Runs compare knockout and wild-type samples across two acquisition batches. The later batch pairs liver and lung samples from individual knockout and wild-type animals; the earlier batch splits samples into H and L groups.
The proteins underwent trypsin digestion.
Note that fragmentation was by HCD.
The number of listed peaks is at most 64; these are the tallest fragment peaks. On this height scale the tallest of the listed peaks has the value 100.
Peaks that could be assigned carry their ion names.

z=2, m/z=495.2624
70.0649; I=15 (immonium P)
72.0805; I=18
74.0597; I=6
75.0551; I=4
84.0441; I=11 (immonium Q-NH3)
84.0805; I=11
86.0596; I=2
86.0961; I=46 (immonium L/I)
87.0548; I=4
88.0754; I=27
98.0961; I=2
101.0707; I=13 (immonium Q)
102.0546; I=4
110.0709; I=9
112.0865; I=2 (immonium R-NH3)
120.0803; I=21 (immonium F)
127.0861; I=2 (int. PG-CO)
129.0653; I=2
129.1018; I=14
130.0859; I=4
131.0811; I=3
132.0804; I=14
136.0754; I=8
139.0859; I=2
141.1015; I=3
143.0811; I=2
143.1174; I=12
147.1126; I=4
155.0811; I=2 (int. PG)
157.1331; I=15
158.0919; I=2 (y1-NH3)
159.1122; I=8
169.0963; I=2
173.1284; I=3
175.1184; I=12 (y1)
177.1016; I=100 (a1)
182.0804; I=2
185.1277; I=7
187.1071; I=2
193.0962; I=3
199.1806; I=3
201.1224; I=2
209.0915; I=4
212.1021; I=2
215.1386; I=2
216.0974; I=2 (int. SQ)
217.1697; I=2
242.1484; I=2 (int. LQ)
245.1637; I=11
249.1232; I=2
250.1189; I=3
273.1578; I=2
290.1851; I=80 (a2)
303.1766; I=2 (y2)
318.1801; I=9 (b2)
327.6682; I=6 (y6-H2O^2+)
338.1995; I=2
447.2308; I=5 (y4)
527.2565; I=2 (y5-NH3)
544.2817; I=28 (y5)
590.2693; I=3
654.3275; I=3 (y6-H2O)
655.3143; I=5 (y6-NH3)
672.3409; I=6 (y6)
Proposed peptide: [Carbamidomethyl]-FLQPGSQR 0.70; else anything else 0.30